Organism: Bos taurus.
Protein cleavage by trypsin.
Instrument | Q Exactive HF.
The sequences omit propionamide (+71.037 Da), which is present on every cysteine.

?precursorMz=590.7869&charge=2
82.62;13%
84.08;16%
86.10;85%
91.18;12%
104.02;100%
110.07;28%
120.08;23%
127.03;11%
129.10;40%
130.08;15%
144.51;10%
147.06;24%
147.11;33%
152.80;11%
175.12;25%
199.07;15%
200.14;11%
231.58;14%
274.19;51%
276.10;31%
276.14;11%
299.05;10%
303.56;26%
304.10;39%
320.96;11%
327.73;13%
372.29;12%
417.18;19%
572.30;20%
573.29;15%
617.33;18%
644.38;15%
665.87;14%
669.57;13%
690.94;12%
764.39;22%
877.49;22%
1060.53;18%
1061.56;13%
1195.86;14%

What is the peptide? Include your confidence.
  CELFDQNLK - 98%

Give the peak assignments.
y1 (147.11) | y5 (617.33) | y6 (764.39) | y7 (877.49) | b2 (304.10) | b3 (417.18) | y1-H2O (129.10) | y1-NH3 (130.08) | a1 (147.06) | a2 (276.10) | immonium K-NH3 (84.08) | immonium L/I (86.10) | immonium F (120.08)

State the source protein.
Trafficking protein particle complex subunit 4 (TRAPPC4, Q2TBL9), residues 195 to 203.

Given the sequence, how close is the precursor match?
m/z (calc) = 590.7870; error = -0.1 ppm.